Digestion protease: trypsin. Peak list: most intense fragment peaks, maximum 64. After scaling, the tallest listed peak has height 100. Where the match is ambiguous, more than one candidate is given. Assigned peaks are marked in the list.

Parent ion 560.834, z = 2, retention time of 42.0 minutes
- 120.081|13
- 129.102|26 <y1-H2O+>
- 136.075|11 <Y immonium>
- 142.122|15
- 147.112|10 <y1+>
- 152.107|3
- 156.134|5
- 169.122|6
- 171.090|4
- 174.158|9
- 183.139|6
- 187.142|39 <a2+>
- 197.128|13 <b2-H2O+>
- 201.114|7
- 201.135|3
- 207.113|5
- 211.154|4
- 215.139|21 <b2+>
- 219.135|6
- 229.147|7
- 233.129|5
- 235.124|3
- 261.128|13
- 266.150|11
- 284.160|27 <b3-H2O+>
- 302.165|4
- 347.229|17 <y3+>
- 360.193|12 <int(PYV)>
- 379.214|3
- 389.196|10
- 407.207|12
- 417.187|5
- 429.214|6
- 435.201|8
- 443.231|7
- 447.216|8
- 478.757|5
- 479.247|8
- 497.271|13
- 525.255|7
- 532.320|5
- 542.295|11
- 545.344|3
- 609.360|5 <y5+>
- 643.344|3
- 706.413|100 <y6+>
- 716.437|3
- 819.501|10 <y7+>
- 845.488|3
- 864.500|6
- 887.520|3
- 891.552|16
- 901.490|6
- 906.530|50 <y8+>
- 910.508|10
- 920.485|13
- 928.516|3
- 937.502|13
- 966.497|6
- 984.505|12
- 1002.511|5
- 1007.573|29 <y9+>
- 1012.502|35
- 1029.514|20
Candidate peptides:
  ITSLPYVSLK - very strong, 99%
Elemental formula: C53H89N11O15 | Theoretical neutral mass: 1119.6540 Da | Intensity explained: 48% | Backbone bonds with an ion: 7 of 9 | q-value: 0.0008 | Observed mass: 1119.653 Da | Residues whose order the peaks leave open: Y6-V7, S8-L9